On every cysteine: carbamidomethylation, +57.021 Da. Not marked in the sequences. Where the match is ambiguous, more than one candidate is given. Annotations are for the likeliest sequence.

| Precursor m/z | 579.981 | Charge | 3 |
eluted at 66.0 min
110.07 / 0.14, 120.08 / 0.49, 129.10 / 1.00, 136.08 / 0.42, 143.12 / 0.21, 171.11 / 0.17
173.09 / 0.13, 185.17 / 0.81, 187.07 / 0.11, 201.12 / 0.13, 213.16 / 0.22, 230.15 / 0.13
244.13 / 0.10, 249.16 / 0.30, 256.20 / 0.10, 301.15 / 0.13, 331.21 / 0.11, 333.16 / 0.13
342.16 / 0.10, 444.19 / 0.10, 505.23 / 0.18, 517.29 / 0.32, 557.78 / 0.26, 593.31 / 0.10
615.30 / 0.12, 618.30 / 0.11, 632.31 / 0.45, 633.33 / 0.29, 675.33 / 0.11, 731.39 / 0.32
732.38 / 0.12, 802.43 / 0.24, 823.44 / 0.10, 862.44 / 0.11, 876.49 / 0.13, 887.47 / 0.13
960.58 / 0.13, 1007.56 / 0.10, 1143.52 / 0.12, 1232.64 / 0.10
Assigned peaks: immonium Y at 136.08, a2 at 249.16, y3 at 331.21, y4 at 517.29, y5-NH3 at 615.30, y5 at 632.31, y6 at 731.39, y7 at 802.43, b7 at 823.44, b9 at 1007.56, y11 at 1232.64
ID: YITKPYGIAVDWVGR (0.99)
Calculated mass: 1736.9250 Da | Share of listed intensity explained: 30% | Protein match: Low-density lipoprotein receptor-related protein 2 (lrp2b, A0A8M9Q8X3) | Taxon: Danio rerio | Observed mass: 1736.921 Da | Order taken from the database: Y1-K4, P5-G7, V13-R15

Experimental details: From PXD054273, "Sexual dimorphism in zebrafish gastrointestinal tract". In terms of species, the sample is from Danio rerio. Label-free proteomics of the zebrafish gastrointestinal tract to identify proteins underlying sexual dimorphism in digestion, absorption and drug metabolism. The sample: material: gastrointestinal tract. The sample was digested using trypsin. Acquired on Q Exactive HF with HCD.